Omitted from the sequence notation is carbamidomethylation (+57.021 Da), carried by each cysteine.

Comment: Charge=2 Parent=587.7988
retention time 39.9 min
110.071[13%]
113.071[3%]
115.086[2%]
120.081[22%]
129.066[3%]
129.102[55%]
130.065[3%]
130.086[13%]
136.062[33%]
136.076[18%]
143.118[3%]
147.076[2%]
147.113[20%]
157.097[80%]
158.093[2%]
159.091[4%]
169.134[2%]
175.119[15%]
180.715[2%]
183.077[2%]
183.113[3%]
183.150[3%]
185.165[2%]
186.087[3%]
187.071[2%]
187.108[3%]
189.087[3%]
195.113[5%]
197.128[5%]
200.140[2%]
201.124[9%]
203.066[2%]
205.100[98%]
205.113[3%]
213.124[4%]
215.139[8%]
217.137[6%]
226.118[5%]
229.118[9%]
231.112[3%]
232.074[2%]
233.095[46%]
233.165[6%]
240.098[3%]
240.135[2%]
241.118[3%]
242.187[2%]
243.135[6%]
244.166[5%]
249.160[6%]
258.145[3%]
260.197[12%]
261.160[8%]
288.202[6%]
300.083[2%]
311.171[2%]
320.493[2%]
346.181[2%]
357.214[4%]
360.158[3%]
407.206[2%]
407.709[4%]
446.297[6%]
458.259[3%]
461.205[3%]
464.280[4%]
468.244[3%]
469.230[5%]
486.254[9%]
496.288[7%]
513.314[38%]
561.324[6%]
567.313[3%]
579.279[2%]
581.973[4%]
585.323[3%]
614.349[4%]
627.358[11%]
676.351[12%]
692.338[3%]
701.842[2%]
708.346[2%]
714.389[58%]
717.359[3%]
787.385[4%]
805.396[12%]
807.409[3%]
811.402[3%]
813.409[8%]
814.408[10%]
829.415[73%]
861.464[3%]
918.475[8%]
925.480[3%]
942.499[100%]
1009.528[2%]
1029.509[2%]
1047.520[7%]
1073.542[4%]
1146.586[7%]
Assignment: TMLDSNPQLR
Probability: 99%
Modifications: none
Chemical formula: C48H83N15O17S
Precursor mass error: +1.6 ppm
Share of listed intensity explained: 48%
Cleavages seen: 8 of 9
Precursor neutral mass: 1173.583 Da
Residues the ladder does not order: P7-Q8
Interpreted peaks: 942.499 -> y8+ | 205.100 -> a2+ | 829.415 -> y7+ | 714.389 -> y6+ | 233.095 -> b2+ | 513.314 -> y4+ | 175.119 -> y1+ | 627.358 -> y5+ | 201.124 -> int(LD-CO) | 229.118 -> int(LD) | 496.288 -> y4-NH3+ | 288.202 -> y2+ | 226.118 -> int(PQ) | 1073.542 -> y9+ | 360.158 -> int(MLD) | 811.402 -> y7-H2O+ | 925.480 -> y8-NH3+ | 461.205 -> b4+ | 346.181 -> b3+ | 158.093 -> y1-NH3+ | 203.066 -> int(DS) | 579.279 -> precursor-NH3++

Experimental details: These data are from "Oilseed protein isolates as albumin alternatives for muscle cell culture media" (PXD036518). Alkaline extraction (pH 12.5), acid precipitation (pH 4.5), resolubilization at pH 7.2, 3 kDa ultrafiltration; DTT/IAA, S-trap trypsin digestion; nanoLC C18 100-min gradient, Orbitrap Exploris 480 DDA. Sample details: organism: Brassica napus; material: rapeseed protein isolate; extract: alkaline extraction, acid precipitation, soluble at pH 7.2, ultrafiltration 3 kDa. The sample was digested using trypsin. MS instrument: Orbitrap Exploris 480 | fragmentation: HCD.